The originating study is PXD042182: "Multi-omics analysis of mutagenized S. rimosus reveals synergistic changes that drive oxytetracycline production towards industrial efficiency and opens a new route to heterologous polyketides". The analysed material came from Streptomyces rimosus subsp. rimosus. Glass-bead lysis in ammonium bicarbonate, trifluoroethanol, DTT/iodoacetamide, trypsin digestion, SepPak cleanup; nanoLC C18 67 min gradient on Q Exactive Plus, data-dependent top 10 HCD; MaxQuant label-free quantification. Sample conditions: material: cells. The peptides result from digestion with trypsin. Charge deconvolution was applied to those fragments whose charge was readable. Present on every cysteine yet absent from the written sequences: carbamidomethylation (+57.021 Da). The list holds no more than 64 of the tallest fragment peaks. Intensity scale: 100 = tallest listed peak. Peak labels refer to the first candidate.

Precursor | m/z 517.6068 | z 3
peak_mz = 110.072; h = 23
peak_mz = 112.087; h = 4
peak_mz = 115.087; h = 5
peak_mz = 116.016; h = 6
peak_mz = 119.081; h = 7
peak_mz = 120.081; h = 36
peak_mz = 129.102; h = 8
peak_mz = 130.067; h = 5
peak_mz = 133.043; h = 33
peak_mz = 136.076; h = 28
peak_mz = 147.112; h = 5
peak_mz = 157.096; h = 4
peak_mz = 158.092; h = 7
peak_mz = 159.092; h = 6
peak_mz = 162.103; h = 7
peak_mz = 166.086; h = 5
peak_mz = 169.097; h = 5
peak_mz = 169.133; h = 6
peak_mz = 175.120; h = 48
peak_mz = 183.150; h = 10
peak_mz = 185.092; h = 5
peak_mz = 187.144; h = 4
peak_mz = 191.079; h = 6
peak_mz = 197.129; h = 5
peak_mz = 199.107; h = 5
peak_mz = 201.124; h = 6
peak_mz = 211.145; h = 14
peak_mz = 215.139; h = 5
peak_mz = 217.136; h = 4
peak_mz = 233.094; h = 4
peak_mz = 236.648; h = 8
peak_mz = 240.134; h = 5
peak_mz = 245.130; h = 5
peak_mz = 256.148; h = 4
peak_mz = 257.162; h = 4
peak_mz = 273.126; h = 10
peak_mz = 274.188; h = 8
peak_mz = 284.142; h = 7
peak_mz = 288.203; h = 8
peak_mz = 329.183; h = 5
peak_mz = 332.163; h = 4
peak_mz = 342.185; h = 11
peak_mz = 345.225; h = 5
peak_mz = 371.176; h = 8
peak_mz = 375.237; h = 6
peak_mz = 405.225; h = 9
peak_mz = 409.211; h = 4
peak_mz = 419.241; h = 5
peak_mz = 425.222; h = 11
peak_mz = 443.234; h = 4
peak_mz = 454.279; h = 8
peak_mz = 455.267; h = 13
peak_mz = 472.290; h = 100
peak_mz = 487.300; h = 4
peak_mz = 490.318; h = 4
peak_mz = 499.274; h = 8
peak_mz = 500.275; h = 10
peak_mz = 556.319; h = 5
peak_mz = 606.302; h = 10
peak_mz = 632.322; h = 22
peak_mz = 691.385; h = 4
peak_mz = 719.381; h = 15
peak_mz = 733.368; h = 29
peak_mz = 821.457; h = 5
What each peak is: R-NH3 immonium 112.087, C(cam) immonium 133.043, Y immonium 136.076, y(1)-NH3 158.092, y(1) 175.120, a(2) 183.150, int. PT 199.107, int. VT 201.124, b(2) 211.145, y(4)^2+ 236.648, y(2)-NH3 257.162, y(2) 274.188, int. PLM 342.185, y(3) 375.237, int. PLMT 443.234, y(4)-H2O 454.279, b(4) 455.267, y(4) 472.290, b(5) 556.319, int. PLMTY 606.302, y(5) 632.322, a(6) 691.385, b(6) 719.381, y(6) 733.368
Assignment: IPLMTYVTCPTVR, 99%
Theoretical neutral mass: 1549.7997 Da
Cleavages seen: 10 of 12
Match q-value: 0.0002
Species: Streptomyces rimosus
Precursor neutral mass: 1549.799 Da
Residues the ladder does not order: I1-P2, L3-M4